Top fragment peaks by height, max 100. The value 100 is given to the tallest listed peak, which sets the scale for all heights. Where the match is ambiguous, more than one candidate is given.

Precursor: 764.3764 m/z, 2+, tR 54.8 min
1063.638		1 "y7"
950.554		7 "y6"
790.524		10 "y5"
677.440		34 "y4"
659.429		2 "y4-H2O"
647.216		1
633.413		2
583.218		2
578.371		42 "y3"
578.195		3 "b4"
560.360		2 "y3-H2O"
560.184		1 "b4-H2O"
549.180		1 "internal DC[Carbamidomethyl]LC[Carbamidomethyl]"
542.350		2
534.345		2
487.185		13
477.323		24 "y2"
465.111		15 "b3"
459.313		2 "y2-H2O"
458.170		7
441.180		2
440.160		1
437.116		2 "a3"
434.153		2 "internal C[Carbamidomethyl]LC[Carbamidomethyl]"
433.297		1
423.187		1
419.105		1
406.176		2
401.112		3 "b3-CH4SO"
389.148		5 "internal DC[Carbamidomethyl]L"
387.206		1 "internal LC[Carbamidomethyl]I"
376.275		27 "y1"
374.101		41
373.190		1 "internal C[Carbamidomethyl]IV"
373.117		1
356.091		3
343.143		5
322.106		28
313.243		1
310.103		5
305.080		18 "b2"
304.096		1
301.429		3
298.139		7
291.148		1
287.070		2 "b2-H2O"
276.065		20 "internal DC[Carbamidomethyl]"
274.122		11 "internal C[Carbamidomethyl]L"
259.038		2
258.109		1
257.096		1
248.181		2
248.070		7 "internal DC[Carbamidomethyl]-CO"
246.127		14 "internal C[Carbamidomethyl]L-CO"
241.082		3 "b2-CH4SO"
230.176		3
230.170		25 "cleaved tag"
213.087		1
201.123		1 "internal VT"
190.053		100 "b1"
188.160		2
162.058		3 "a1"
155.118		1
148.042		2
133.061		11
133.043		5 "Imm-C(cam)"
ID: [Acetyl]-M[Oxidation]DC[Carbamidomethyl]LC[Carbamidomethyl]IVTTK[TMT6plex] (confidence 99%)
PTMs: acetylation on the N-terminus, oxidation on M1, carbamidomethylation on C3, carbamidomethylation on C5 and a TMT 6/10/11-plex tag on K10; Chemical formula: C60[13C]4H111N14[15N]O21S3; Error: +2.4 ppm; Intensity explained: 71%; Bond coverage: 9 of 9

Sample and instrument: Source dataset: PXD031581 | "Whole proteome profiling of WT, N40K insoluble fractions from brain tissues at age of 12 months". Derived from Mus musculus. Sample conditions: run type: fraction series; material: hippocampus; time: 12 months of age; extract: RIPA-insoluble fraction (8 M urea, 2% SDS); tmt mix: wild type and N40K transgenic; fraction: 36. Peptides were generated by digestion with trypsin. The fragmentation method was HCD, and the measurements were made on Q Exactive HF.